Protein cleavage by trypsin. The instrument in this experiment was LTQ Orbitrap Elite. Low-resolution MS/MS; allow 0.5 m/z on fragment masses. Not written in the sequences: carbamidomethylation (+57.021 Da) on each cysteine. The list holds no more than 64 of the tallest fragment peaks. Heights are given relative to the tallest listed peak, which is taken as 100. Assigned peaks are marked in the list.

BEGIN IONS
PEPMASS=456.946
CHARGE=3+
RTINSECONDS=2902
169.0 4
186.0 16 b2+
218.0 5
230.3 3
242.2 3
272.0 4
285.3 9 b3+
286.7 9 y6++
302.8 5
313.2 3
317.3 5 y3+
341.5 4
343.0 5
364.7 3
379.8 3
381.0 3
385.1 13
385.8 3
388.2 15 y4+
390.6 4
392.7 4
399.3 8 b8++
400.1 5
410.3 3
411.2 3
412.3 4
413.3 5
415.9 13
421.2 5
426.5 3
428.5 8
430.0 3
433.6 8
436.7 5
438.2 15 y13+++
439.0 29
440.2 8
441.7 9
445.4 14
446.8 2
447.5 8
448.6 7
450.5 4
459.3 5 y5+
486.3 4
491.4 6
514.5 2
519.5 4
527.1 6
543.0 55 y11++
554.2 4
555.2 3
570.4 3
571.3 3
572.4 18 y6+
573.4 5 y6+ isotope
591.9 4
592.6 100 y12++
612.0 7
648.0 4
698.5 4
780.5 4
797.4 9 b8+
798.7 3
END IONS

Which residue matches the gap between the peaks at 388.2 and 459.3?
Peak-to-peak difference 71.1; matches alanine (A), residue mass 71.0.

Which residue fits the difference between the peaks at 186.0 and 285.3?
Subtraction gives 99.3, which matches the residue mass of valine (V) (99.1).

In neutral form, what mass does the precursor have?
1367.816 Da, obtained as 3 × (m/z − 1.00728).

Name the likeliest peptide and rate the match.
#1 GQVLKGDVLAAVAK 0.99